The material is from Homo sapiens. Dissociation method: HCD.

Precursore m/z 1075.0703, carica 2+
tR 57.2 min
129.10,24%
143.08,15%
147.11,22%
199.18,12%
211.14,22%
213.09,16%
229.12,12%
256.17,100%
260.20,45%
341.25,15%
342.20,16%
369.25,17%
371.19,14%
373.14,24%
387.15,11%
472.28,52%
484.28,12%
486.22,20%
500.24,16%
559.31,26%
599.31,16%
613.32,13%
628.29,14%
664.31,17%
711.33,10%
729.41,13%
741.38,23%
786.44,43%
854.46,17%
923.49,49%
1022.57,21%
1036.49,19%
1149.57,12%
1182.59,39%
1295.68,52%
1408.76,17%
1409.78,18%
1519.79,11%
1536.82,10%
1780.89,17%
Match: AALIDEQILC[Carbamidomethyl]VHGGLSPDIK
Estimated probability: 99%
PTMs: carbamidomethylation on C10
Elemental formula: C94H157N25O30S
Bonds covered: 16 of 19
Source protein: Serine/threonine-protein phosphatase 6 catalytic subunit (PPP6C, O00743)
Protein positions: 152-171
Neutral mass: 2148.126 Da
Order taken from the database: G14-L15, P17-D18
Explained peaks: b3 = 256.17, y4 = 472.28, y12 = 1295.68, y9 = 923.49, y2 = 260.20, y8 = 786.44, y11 = 1182.59, y5 = 559.31, y1-H2O = 129.10, int. DEQ = 373.14, b7 = 741.38, y1 = 147.11, y10 = 1022.57, int. IDEQ = 486.22, y16 = 1780.89, b8 = 854.46, y13 = 1408.76, b4 = 369.25, int. PD = 213.09, int. LID = 342.20, b2 = 143.08, a4 = 341.25, int. EQI = 371.19, y7 = 729.41, b6 = 613.32, int. ID = 229.12, b5 = 484.28, y14-NH3 = 1519.79, y14 = 1536.82